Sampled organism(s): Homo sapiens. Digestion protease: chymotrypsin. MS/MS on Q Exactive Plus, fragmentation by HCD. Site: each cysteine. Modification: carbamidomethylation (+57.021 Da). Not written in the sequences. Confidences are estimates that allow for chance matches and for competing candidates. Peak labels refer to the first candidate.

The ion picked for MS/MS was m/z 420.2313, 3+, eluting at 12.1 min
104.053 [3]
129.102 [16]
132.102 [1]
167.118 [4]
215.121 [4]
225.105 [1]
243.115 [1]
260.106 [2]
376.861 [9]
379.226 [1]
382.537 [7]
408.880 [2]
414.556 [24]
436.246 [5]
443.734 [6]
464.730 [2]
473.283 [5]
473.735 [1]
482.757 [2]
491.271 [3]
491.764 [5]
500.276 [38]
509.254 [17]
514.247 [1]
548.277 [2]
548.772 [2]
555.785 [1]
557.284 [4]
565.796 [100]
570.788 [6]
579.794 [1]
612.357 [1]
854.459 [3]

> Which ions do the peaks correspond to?
132.102 -> y1 +L, 473.283 -> y5, 379.226 -> y7^2+ +QR, 436.246 -> y8^2+ +N, 500.276 -> y9^2+ +Q, 565.796 -> y10^2+ +M, 612.357 -> y6-NH3, 854.459 -> y8-NH3, 491.764 -> y9-NH3^2+, 557.284 -> y10-NH3^2+, 243.115 -> b2-NH3, 555.785 -> b10-NH3^2+, 414.556 -> precursor-NH3^3+, 260.106 -> internal MQ, 104.053 -> imm(M)

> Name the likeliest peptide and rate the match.
KMQNQRGGRAL [secure, 99%]

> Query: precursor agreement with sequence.
Since the calculated m/z is 420.2314, the error works out to -0.3 ppm.

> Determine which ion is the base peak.
m/z 565.796 is assigned as y10^2+, that is, the last 10 residues (MQNQRGGRAL), charge 2+.